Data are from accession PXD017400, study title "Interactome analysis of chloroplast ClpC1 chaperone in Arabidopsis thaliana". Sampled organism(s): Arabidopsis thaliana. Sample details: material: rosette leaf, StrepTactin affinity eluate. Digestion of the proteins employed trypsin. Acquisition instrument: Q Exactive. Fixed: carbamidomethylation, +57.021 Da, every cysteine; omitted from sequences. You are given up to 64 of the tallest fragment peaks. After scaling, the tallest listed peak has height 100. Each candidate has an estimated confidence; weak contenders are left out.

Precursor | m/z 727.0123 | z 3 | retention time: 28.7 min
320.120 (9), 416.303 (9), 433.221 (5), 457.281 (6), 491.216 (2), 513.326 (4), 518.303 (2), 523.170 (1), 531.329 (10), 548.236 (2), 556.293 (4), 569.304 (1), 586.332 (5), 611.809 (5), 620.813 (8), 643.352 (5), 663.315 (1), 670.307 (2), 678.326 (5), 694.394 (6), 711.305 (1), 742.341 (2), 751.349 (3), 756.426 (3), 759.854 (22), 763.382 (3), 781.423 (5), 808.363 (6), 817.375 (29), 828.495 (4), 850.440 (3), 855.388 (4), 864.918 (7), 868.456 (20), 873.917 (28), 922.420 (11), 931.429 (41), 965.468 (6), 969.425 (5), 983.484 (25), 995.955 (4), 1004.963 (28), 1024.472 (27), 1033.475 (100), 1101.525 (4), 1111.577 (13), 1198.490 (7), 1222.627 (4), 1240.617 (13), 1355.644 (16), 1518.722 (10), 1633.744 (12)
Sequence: IGFDLDYDEKDSSYN(deam)RIK
Probability correct: 98%
Mods: deamidation on N15
Formula: C96H143N23O35
Calculated mass: 2178.0117 Da
Bond coverage: 15 of 17
Peaks accounted for:
| m/z | ion |
|---|---|
| 416.30 | y3 |
| 491.22 | int. FDLD |
| 523.17 | int. DYDE |
| 531.33 | y4 |
| 556.29 | y9^2 |
| 611.81 | y10-H2O^2 |
| 620.81 | y10^2 |
| 678.33 | y11^2 |
| 694.39 | y5 |
| 751.35 | y12-NH3^2 |
| 759.85 | y12^2 |
| 781.42 | y6 |
| 808.36 | y13-H2O^2 |
| 817.38 | y13^2 |
| 850.44 | y7-H2O |
| 864.92 | y14-H2O^2 |
| 868.46 | y7 |
| 873.92 | y14^2 |
| 922.42 | y15-H2O^2 |
| 931.43 | y15^2 |
| 965.47 | y8-H2O |
| 983.48 | y8 |
| 995.96 | y16-H2O^2 |
| 1004.96 | y16^2 |
| 1024.47 | y17-H2O^2 |
| 1033.48 | y17^2 |
| 1111.58 | y9 |
| 1240.62 | y10 |
| 1355.64 | y11 |
| 1518.72 | y12 |
| 1633.74 | y13 |